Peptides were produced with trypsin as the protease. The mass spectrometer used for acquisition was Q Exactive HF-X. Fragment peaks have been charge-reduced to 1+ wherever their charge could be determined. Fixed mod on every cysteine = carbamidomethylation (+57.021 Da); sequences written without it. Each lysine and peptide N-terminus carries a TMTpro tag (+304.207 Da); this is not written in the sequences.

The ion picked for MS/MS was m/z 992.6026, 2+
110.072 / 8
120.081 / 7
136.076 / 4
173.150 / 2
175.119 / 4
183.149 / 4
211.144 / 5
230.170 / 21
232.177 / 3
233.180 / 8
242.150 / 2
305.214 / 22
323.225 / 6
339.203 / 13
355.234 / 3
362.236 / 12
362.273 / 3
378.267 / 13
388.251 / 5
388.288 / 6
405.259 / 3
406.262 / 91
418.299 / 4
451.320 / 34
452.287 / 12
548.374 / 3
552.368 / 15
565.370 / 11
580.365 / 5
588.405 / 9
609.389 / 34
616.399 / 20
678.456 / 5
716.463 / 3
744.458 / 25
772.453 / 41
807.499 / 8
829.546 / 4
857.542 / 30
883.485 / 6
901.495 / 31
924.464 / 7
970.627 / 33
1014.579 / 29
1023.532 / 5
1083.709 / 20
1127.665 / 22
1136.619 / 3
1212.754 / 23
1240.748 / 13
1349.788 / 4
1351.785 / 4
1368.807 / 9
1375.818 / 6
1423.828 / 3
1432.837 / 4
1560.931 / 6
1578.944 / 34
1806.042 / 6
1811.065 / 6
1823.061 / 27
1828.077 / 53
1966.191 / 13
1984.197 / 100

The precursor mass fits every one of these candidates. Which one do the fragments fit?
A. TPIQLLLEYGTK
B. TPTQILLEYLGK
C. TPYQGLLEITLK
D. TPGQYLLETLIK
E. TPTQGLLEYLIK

TPIQLLLEYGTK, candidate A.

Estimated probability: 99%
Annotation:
136.076 → immonium Y
183.149 → internal-PI-CO
211.144 → internal-PI
242.150 → internal-IQ
305.214 → intact tag
339.203 → internal-PIQ
355.234 → internal-IQL
378.267 → a1
406.262 → b1
451.320 → y1
452.287 → internal-PIQL
552.368 → y2
565.370 → internal-PIQLL
588.405 → a3
609.389 → y3
616.399 → b3
678.456 → internal-PIQLLL
716.463 → a4
744.458 → b4
772.453 → y4
829.546 → a5
857.542 → b5
883.485 → y5-H2O
901.495 → y5
970.627 → b6
1014.579 → y6
1083.709 → b7
1127.665 → y7
1212.754 → b8
1240.748 → y8
1351.785 → y9-NH3
1368.807 → y9
1375.818 → b9
1432.837 → b10
1560.931 → y11-H2O
1578.944 → y11
1984.197 → parent